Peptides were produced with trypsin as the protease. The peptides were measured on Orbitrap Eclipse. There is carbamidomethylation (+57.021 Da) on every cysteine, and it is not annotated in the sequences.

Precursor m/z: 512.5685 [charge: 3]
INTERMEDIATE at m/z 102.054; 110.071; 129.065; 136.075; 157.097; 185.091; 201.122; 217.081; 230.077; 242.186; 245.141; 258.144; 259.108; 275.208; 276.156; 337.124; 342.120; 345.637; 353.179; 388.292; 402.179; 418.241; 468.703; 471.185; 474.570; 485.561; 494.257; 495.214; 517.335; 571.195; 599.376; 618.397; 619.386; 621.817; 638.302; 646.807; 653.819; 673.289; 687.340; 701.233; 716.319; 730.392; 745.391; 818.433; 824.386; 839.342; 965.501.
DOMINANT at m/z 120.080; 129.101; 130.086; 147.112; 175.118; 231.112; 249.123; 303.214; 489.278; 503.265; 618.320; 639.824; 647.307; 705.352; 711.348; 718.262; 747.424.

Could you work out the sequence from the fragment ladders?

The 3+ precursor ion, m/z 512.5685, has neutral mass 1534.684 Da.

y ions: C-terminus first, starting mass water plus a proton (19.018):
y1 175.118: +156.100 = R
y2 303.214: +128.096 = K
y3 418.241: +115.027 = D
y4 489.278: +71.037 = A
y5 618.320: +129.042 = E
y6 705.352: +87.032 = S
y7 818.433: +113.081 = L/I
y8 965.501: +147.068 = F
Remaining mass between the last y ion and MH+: 570.19 = unidentified residues

b series, N-terminal residue first, counted from a proton (1.007):
b2 230.077: +229.070 = a mass that would fit D + N
b 571.195: +341.118 = unidentified residues
b 718.262: +147.067 = F

So far the sequence reads {229.070}{341.118}FLSEADKR, with masses in place of the unread parts. L stands for leucine or isoleucine, which have the same mass.

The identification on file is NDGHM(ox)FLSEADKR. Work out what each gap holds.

229.070 Da is ND, whose residues add up to 229.070.
341.118 Da is GHM(ox), whose residues add up to 341.116.
Total: 1534.683 Da calculated, 1534.684 Da from the precursor.

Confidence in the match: very strong
Fragment annotation:
m/z 175.118: y1
m/z 303.214: y2
m/z 418.241: y3
m/z 489.278: y4
m/z 245.141: y4^2+
m/z 618.320: y5
m/z 705.352: y6
m/z 353.179: y6^2+
m/z 818.433: y7
m/z 965.501: y8
m/z 653.819: y11^2+
m/z 230.077: b2
m/z 571.195: b5
m/z 718.262: b6
m/z 687.340: y6-H2O
m/z 621.817: y11-CH4SO^2+
m/z 701.233: b6-NH3
m/z 342.120: int GHM(ox)
m/z 102.054: imm. E
m/z 110.071: imm. H
m/z 120.080: imm. F